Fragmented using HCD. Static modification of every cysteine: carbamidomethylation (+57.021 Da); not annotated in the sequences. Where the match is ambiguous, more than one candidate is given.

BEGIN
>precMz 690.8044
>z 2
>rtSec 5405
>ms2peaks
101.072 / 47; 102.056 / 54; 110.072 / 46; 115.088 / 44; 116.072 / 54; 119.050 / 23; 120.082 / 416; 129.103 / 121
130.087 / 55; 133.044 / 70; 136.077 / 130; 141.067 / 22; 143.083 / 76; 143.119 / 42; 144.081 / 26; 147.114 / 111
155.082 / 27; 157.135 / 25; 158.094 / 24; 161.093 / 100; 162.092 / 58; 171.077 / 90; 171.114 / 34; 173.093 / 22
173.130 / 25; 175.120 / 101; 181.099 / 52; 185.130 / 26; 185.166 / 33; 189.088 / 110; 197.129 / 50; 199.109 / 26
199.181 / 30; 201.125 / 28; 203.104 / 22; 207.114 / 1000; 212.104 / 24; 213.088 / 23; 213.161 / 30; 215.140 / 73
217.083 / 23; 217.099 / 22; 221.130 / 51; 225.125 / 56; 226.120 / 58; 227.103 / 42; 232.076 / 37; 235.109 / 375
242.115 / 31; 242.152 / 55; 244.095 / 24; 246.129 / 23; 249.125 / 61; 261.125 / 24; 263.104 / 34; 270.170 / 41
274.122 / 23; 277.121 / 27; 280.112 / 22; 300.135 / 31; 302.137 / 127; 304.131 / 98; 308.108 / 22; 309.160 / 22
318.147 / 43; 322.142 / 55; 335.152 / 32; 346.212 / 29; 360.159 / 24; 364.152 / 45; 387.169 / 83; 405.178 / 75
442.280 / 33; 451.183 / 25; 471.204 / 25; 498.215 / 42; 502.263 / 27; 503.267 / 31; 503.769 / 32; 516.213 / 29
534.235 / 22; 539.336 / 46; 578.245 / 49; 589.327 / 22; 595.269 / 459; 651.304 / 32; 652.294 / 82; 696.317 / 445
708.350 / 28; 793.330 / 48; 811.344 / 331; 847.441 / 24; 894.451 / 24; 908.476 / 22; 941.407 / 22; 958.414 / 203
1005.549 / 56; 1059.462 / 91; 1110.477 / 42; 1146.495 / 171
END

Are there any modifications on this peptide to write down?
None.

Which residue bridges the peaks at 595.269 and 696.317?
The two peaks differ by 101.048; this matches threonine (T), residue mass 101.048.

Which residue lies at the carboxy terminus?
Residue: arginine (R).

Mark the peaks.
175.120 -> y1+, 335.152 -> y2+, 498.215 -> y3+, 595.269 -> y4+, 696.317 -> y5+, 811.344 -> y6+, 958.414 -> y7+, 1059.462 -> y8+, 1146.495 -> y9+, 235.109 -> b2+, 322.142 -> b3+, 158.094 -> y1-NH3+, 578.245 -> y4-NH3+, 793.330 -> y6-H2O+, 217.099 -> b2-H2O+, 304.131 -> b3-H2O+, 405.178 -> b4-H2O+, 207.114 -> a2+, 161.093 -> int(ST-CO), 171.077 -> int(ST-H2O), 171.114 -> int(TP-CO), 181.099 -> int(TP-H2O), 189.088 -> int(ST), 199.109 -> int(TP), 217.083 -> int(DT), 221.130 -> int(TF-CO), 249.125 -> int(TF), 261.125 -> int(PY), 263.104 -> int(FD), 364.152 -> int(TFD), 451.183 -> int(STFD), 120.082 -> F immonium, 133.044 -> C(cam) immonium, 136.077 -> Y immonium

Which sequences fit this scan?
SFSTFDTPYCR 99%

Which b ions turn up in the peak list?
b2 and b3.

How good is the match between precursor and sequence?
By calculation the m/z is 690.7981, which means an error of +9.2 ppm.